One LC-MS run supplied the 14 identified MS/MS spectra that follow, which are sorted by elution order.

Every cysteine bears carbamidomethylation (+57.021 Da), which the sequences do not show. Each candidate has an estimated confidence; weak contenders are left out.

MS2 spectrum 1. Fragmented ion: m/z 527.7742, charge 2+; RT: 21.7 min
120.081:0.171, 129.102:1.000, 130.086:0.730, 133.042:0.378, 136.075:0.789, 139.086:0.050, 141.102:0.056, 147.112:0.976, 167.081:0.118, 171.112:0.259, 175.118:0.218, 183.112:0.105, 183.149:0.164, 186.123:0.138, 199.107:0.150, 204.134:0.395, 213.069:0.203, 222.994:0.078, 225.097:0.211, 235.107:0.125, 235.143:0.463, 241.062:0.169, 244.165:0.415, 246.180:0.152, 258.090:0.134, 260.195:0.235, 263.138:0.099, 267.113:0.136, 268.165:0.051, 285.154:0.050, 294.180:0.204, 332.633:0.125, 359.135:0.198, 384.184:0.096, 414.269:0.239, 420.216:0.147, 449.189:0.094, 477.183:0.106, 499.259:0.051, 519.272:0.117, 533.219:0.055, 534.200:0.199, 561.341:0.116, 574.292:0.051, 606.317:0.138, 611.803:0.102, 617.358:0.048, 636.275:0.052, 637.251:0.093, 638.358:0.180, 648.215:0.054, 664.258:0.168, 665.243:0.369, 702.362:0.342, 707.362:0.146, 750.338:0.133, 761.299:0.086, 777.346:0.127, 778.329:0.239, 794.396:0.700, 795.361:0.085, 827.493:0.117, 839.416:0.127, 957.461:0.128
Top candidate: QNNHGMLLK - fairly high, 90%
Interpreted peaks: y1-H2O 129.102 | y1-NH3 130.086 | y1 147.112 | b2-H2O 225.097 | y2 260.195 | b5-H2O++ 267.113 | b6-H2O++ 332.633 | b4-NH3 477.183 | precursor-NH3++ 519.272 | b5-H2O 533.219 | b5-NH3 534.200 | y5 561.341 | b6-H2O 664.258 | b6-NH3 665.243 | b7-H2O 777.346 | b7-NH3 778.329 | b7 795.361
Likely interfering peptide: CPTPSAQHGACPLGK [z=3] - y2 204.134 | b2 258.090 | b3 359.135 | y4 414.269 | y7 702.362 | y8 839.416

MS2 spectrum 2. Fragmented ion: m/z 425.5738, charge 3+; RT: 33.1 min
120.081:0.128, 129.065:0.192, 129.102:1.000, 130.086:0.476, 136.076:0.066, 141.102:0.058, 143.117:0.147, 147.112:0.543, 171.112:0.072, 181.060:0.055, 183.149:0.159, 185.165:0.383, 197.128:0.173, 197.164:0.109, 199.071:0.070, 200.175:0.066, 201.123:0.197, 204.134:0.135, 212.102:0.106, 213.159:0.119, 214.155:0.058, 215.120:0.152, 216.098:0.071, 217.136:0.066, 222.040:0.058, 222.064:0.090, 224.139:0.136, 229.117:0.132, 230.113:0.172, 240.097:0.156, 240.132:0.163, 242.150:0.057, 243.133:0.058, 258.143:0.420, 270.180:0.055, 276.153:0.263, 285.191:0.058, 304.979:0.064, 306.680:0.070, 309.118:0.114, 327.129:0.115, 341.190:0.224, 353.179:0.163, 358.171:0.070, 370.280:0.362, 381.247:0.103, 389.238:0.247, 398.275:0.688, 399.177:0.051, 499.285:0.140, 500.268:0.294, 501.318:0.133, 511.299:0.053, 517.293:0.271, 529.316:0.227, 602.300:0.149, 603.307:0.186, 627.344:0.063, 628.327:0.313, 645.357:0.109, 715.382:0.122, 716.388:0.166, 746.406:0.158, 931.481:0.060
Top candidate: KVGIMTQQLEK - high, 99%
Interpreted peaks: y1-H2O 129.102 | y1-NH3 130.086 | int(GI-CO) 143.117 | y1 147.112 | int(GI) 171.112 | a2 200.175 | int(TQ-H2O) 212.102 | int(QL-CO) 214.155 | int(TQ) 230.113 | int(QL) 242.150 | int(LE) 243.133 | y2-H2O 258.143 | int(VGI) 270.180 | y2 276.153 | b3 285.191 | b6-H2O++ 306.680 | int(TQQ) 358.171 | a4 370.280 | b4-NH3 381.247 | y3 389.238 | b4 398.275 | y4-H2O 499.285 | y4-NH3 500.268 | a5 501.318 | b5-H2O 511.299 | y4 517.293 | b5 529.316 | y5-H2O 627.344 | y5-NH3 628.327 | y5 645.357 | y6 746.406

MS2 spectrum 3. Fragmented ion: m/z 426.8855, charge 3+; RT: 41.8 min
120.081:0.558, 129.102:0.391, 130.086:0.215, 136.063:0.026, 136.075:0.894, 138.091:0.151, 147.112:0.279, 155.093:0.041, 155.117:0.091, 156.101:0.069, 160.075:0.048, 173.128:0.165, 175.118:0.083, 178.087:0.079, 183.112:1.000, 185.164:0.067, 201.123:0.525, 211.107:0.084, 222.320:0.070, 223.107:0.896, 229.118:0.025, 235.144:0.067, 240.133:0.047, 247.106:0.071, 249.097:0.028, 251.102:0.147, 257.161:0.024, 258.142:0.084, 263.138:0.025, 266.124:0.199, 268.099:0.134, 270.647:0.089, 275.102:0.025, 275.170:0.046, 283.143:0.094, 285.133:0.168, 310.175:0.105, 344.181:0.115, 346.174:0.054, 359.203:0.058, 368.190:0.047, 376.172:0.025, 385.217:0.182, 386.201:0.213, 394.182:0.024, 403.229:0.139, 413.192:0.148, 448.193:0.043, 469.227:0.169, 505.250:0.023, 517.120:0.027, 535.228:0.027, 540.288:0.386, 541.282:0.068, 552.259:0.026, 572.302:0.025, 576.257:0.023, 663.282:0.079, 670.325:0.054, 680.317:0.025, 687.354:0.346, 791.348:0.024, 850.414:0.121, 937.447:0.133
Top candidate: EVLSYFHQQK - high, 99%
Interpreted peaks: Imm-F 120.081 | y1-H2O 129.102 | y1-NH3 130.086 | Imm-Y 136.075 | y2++ 138.091 | y1 147.112 | a2 201.123 | b2-H2O 211.107 | int(SY-CO) 223.107 | b2 229.118 | int(SY) 251.102 | y2-H2O 257.161 | y2-NH3 258.142 | int(HQ) 266.124 | y4++ 270.647 | y2 275.170 | int(FH) 285.133 | y5++ 344.181 | y3-H2O 385.217 | y3-NH3 386.201 | int(HQQ) 394.182 | y3 403.229 | int(FHQ) 413.192 | int(YFH) 448.193 | y7++ 469.227 | int(SYFH) 535.228 | y4 540.288 | int(YFHQ) 576.257 | y5-NH3 670.325 | y5 687.354 | y6 850.414 | y7 937.447

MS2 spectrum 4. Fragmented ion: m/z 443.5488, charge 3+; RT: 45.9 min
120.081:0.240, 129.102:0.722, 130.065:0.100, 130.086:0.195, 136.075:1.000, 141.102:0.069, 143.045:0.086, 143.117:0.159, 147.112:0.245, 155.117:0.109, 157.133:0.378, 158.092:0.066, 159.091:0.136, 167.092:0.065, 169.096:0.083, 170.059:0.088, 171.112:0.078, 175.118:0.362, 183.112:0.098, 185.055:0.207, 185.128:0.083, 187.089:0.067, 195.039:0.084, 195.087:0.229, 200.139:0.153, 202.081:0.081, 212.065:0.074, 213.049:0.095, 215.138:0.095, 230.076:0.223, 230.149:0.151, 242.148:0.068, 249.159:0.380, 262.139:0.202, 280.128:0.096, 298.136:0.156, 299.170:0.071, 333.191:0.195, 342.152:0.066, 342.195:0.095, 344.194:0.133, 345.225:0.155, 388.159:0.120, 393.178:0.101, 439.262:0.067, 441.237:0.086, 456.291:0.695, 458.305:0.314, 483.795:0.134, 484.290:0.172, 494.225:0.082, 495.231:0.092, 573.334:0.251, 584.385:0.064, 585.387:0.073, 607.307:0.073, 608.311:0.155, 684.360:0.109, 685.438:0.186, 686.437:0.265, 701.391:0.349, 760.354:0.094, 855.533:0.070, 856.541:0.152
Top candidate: NLGHFPSQDWK - fairly high, 90%
Interpreted peaks: Imm-F 120.081 | y1-H2O 129.102 | y1-NH3 130.086 | y1 147.112 | Imm-W 159.091 | a2 200.139 | y4-NH3++ 280.128 | y2 333.191 | y6 760.354

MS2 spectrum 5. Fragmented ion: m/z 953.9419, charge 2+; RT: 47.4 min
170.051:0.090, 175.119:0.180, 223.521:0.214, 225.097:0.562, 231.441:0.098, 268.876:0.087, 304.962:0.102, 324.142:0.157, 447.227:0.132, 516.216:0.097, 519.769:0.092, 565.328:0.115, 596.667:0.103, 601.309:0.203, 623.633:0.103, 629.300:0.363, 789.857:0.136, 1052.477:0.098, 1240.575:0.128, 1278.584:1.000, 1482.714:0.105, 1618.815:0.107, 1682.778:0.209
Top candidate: HSFSGLPEQNACLYQR - fairly high, 90%
Interpreted peaks: y1 175.119 | b2 225.097 | b5 516.216 | a6 601.309 | b6 629.300 | y8 1052.477 | y10 1278.584 | y14 1682.778

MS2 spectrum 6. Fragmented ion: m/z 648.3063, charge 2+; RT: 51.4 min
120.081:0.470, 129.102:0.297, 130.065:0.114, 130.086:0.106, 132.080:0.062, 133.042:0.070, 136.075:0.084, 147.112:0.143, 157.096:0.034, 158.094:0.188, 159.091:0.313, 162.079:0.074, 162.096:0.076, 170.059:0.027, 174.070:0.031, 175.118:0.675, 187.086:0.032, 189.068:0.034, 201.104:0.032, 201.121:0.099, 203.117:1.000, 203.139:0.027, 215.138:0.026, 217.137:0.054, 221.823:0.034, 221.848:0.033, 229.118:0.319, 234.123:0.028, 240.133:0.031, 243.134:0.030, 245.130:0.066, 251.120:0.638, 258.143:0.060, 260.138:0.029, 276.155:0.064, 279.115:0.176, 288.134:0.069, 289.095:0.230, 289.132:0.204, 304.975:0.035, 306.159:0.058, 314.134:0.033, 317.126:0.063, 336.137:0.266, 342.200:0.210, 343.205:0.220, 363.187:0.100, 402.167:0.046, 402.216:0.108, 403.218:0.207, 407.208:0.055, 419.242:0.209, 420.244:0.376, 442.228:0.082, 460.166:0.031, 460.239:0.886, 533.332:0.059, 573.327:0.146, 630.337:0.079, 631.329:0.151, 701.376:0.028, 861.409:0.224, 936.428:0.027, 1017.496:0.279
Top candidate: FMGVCQLPSEK - high, 99%
Interpreted peaks: Imm-F 120.081 | y1-H2O 129.102 | y1-NH3 130.086 | Imm-C(cam) 133.042 | y1 147.112 | a2 251.120 | y2-H2O 258.143 | y2 276.155 | b2 279.115 | int(MGV) 288.134 | int(PSE) 314.134 | int(GVC) 317.126 | b3 336.137 | y3 363.187 | y4-H2O 442.228 | y4 460.239 | y5 573.327 | y6 701.376 | y7 861.409 | y9 1017.496

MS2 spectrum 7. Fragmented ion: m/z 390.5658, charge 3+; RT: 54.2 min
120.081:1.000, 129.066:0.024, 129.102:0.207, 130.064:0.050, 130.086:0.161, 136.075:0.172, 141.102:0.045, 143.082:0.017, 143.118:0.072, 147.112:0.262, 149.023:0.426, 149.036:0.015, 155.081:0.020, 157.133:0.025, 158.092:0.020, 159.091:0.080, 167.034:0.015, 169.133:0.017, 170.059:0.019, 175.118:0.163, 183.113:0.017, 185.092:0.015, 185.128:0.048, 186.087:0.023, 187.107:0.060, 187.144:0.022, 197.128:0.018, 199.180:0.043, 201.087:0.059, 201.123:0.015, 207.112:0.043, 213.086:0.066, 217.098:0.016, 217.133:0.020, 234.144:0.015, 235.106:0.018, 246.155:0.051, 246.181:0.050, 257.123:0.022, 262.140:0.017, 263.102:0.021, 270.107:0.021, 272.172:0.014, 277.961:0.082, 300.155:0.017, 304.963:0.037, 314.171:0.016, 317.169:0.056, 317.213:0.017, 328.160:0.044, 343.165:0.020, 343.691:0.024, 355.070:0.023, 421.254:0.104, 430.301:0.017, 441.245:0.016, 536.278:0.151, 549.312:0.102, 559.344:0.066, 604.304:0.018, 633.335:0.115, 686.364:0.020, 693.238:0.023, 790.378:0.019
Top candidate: IAAGQAVEAIVK - fairly high, 90%
Interpreted peaks: y1-H2O 129.102 | y1-NH3 130.086 | y1 147.112 | a2 157.133 | b2 185.128 | y2 246.181 | y4 430.301 | b5 441.245 | y5 559.344

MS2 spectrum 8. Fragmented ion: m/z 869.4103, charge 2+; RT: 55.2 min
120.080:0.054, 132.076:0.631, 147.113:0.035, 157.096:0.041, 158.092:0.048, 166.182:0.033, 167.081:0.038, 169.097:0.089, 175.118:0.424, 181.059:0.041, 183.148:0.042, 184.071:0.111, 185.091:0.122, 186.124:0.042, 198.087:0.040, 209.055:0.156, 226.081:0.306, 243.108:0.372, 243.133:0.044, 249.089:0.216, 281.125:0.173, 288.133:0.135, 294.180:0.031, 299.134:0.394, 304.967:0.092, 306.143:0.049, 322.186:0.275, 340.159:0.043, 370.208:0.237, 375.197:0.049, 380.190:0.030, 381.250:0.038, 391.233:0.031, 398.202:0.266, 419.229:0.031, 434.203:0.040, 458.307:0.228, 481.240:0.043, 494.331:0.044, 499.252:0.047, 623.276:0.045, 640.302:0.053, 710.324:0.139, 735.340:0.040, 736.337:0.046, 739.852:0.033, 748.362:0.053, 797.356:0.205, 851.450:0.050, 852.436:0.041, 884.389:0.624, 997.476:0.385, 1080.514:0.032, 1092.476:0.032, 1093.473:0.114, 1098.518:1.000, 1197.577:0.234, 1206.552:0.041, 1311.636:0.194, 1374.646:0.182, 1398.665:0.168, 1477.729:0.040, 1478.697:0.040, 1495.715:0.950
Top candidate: NQPSNVTLSSGFMAER - high, 99%
Interpreted peaks: Imm-F 120.080 | int(PS-CO) 157.096 | y1-NH3 158.092 | int(PS-H2O) 167.081 | y1 175.118 | int(PS) 185.091 | b2-NH3 226.081 | b2 243.108 | int(PSN-H2O) 281.125 | int(PSN) 299.134 | b3 340.159 | y3 375.197 | int(PSNV) 398.202 | int(PSNVT) 499.252 | b6-NH3 623.276 | b6 640.302 | y6 710.324 | y14-NH3++ 739.852 | y14++ 748.362 | y7 797.356 | y8 884.389 | y9 997.476 | y10-H2O 1080.514 | y10 1098.518 | y11 1197.577 | y12 1311.636 | y13 1398.665 | y14-NH3 1478.697 | y14 1495.715

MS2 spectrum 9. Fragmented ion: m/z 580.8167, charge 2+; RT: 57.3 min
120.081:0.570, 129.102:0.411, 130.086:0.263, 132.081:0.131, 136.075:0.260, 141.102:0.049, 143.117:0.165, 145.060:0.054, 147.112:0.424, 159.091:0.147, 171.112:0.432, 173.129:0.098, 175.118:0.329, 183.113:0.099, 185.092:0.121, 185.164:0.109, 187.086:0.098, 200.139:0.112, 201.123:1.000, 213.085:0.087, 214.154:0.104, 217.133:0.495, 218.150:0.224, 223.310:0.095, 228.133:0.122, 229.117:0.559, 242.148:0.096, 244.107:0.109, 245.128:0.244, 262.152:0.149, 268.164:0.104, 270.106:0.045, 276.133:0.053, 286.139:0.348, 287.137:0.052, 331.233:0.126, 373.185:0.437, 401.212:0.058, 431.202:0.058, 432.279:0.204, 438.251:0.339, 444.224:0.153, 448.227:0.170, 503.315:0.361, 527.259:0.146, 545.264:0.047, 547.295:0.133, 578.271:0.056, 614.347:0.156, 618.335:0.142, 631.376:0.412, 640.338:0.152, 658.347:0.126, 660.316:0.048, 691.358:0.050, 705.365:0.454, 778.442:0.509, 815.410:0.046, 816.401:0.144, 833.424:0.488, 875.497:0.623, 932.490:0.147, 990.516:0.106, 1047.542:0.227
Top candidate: LGDPFQATLAK - high, 99%
Interpreted peaks: Imm-F 120.081 | y1-H2O 129.102 | y1-NH3 130.086 | a2 143.117 | y1 147.112 | b2 171.112 | int(DP-CO) 185.092 | y2-H2O 200.139 | y2-NH3 201.123 | int(DP) 213.085 | int(PF-CO) 217.133 | y2 218.150 | int(PF) 245.128 | int(GDP) 270.106 | int(FQ) 276.133 | b3 286.139 | y3 331.233 | int(PFQ) 373.185 | y4 432.279 | y8++ 438.251 | int(PFQA) 444.224 | y5 503.315 | y6-NH3 614.347 | y6 631.376 | y7 778.442 | y8 875.497 | y9 990.516 | y10 1047.542

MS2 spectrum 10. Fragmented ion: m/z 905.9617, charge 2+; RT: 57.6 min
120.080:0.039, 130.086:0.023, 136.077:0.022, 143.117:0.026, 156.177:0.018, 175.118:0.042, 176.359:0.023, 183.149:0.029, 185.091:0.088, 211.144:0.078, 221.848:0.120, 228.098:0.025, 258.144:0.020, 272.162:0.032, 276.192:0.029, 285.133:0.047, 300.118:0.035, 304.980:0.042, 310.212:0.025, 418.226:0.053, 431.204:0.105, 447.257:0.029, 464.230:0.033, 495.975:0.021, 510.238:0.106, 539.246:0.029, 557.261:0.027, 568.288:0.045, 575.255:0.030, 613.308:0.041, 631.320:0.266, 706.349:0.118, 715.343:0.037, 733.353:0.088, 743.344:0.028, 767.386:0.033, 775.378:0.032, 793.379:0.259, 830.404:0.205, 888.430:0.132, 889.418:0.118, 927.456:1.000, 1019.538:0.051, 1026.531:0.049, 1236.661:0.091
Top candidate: GLTTDSPIVPPPMSPSSK - fairly high, 90%
Interpreted peaks: y1-NH3 130.086 | a2 143.117 | int(PI-CO) 183.149 | int(SP) 185.091 | int(PI) 211.144 | b3 272.162 | int(DSP) 300.118 | int(PIV) 310.212 | y4 418.226 | y9++ 464.230 | int(PPPMS) 510.238 | b6-H2O 557.261 | y7-H2O 715.343 | y7 733.353 | b8-H2O 767.386 | y8 830.404 | y9 927.456 | y10 1026.531 | y12 1236.661

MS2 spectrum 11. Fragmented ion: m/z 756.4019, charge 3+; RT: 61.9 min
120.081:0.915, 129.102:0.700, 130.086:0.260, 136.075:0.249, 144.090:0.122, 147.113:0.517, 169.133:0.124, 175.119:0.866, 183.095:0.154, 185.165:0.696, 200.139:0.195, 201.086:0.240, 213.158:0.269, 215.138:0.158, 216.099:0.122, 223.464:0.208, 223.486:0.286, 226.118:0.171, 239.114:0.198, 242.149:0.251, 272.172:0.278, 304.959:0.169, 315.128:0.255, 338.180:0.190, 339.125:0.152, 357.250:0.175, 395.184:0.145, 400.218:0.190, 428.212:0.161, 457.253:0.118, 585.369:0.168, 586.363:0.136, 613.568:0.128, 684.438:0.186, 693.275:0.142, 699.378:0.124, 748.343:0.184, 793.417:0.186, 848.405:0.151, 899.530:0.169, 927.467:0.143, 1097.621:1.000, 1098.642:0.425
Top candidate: AENIQSGTLQQPTSQVSLLPR - fairly high, 90%
Interpreted peaks: y1 175.119 | b2 201.086 | y2 272.172 | b3 315.128 | a4 400.218 | b4 428.212 | y5 585.369 | y6 684.438 | y8 899.530 | y10 1097.621

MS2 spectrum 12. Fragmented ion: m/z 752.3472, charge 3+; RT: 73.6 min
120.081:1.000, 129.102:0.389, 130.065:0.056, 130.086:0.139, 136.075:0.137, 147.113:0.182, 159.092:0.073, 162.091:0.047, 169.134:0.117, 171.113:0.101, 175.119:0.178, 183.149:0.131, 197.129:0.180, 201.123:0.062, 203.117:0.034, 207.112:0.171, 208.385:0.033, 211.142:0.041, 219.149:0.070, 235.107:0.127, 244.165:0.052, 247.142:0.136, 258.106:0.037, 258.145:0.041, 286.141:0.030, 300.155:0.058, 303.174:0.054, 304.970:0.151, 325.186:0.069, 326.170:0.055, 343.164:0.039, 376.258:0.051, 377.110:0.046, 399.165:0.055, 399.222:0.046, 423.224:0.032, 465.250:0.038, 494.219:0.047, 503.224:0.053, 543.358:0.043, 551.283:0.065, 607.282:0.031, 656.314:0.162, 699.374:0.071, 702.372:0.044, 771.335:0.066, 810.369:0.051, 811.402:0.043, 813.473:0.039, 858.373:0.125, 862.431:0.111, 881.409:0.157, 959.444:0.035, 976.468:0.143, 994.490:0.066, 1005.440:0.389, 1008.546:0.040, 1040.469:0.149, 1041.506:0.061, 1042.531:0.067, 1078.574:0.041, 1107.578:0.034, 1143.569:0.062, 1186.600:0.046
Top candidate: FSDTRPWDPLNDM[Oxidation]IQFEK - fairly high, 90%
Interpreted peaks: Imm-F 120.081 | y1-H2O 129.102 | y1-NH3 130.086 | y1 147.113 | Imm-W 159.092 | int(PL-CO) 183.149 | a2 207.112 | int(PL) 211.142 | b2 235.107 | y2-H2O 258.145 | int(PLN) 325.186 | int(DPL) 326.170 | int(LND) 343.164 | int(NDM[Oxidation]) 377.110 | int(PWD) 399.165 | y3 423.224 | b8-H2O++ 494.219 | b8++ 503.224 | y4 551.283 | b5 607.282 | b11-H2O++ 656.314 | y6 811.402 | y7-CH4SO 862.431 | y8-CH4SO 976.468 | b8 1005.440 | y8 1040.469

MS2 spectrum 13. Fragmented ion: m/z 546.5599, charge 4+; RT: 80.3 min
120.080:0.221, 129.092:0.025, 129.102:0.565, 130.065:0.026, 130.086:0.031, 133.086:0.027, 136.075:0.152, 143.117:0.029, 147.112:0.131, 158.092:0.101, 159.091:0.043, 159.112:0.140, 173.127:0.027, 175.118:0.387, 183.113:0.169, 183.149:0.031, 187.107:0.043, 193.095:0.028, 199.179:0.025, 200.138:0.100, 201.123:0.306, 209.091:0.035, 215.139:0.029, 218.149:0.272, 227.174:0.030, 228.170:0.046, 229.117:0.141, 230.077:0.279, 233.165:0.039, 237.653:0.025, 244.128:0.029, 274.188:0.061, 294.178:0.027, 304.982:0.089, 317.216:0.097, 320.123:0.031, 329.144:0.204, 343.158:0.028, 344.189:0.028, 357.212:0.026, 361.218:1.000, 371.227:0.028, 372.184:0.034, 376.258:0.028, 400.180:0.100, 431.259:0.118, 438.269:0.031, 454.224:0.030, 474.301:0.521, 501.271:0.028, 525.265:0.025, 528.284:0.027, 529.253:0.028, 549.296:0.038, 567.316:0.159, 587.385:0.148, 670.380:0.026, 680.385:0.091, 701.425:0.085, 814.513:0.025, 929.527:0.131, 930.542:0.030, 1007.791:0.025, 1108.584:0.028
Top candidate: EVVKELEEGLKDINLLSVR - high, 99%
Interpreted peaks: y1-NH3 158.092 | int(SV-CO) 159.112 | y1 175.118 | int(SV) 187.107 | int(LL-CO) 199.179 | a2 201.123 | int(LL) 227.174 | int(VK) 228.170 | b2 229.117 | y4++ 237.653 | int(KD) 244.128 | y2 274.188 | int(DIN) 343.158 | y3-NH3 344.189 | int(VKE) 357.212 | y3 361.218 | int(KEL) 371.227 | b4-H2O 438.269 | y4 474.301 | b5-H2O 567.316 | y5 587.385 | b18+++ 670.380 | b6-H2O 680.385 | y6 701.425 | y7 814.513 | y8 929.527 | b10-H2O 1108.584

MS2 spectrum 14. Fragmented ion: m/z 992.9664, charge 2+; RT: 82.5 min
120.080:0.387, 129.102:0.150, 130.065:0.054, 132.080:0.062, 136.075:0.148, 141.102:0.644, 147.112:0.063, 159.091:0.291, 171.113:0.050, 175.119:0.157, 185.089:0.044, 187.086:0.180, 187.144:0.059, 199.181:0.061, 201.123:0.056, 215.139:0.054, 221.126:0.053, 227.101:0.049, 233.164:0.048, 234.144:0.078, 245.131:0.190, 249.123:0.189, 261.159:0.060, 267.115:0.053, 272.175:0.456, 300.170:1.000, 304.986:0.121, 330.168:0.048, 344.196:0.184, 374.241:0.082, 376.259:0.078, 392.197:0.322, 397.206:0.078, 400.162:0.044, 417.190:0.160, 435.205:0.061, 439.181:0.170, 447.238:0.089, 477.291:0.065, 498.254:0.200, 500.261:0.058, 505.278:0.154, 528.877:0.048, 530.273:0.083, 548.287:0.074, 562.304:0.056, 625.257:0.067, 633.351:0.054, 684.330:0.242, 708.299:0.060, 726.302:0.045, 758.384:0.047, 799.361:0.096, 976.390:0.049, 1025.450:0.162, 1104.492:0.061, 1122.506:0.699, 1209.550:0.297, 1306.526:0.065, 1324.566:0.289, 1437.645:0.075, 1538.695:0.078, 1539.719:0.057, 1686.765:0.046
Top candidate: LWFTLDSPPEDWTYSK - high, 99%
Interpreted peaks: Imm-F 120.080 | y1-H2O 129.102 | Imm-Y 136.075 | y1 147.112 | Imm-W 159.091 | int(SP) 185.089 | int(TL-CO) 187.144 | int(TL) 215.139 | int(FT-CO) 221.126 | int(PE) 227.101 | y2 234.144 | int(FT) 249.123 | a2 272.175 | b2 300.170 | y3 397.206 | int(WFT-H2O) 417.190 | int(WFT) 435.205 | int(PPED) 439.181 | b3 447.238 | y4 498.254 | b4-H2O 530.273 | b4 548.287 | int(PPEDW) 625.257 | y5 684.330 | int(PPEDWT) 726.302 | b6-H2O 758.384 | y6 799.361 | y8 1025.450 | y9-H2O 1104.492 | y9 1122.506 | y11 1324.566 | y12 1437.645 | y13 1538.695

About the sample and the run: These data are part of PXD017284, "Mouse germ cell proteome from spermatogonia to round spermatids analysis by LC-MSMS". The biological material was derived from Mus musculus. Conditions of this sample: material: male germ cells; fraction: fraction 3. Digestion protease: trypsin. Fragmentation: HCD; instrument: Q Exactive HF.